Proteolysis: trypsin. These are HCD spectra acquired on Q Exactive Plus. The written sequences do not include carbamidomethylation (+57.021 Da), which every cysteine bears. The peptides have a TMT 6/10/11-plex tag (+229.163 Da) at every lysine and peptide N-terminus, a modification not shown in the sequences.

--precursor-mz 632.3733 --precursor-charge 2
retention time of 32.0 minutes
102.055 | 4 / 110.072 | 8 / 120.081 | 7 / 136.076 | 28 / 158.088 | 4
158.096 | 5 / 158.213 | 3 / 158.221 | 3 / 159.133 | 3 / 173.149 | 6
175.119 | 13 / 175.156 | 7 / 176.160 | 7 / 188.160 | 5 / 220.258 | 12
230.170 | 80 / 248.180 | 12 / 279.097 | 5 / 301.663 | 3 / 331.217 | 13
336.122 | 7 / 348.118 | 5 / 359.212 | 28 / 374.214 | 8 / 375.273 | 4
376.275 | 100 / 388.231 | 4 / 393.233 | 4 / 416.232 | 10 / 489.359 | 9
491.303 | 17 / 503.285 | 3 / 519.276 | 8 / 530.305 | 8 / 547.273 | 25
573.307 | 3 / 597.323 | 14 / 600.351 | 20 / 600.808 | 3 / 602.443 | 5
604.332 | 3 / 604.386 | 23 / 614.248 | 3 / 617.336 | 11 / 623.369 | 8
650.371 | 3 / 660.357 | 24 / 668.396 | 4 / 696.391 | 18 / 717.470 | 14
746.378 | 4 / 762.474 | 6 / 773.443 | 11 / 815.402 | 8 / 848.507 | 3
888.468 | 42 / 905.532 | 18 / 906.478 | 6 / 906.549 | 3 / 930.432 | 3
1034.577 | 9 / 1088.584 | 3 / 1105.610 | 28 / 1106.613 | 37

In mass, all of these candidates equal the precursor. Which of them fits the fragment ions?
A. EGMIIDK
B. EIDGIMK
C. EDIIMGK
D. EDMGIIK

A

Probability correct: 99%
Assigned peaks:
102.055 imm. E
230.170 cleaved tag
331.217 a1
359.212 b1
376.275 y1
416.232 b2
491.303 y2
519.276 a3
547.273 b3
604.386 y3
623.369 parent-H2O^2
660.357 b4
717.470 y4
773.443 b5
848.507 y5
888.468 b6
905.532 y6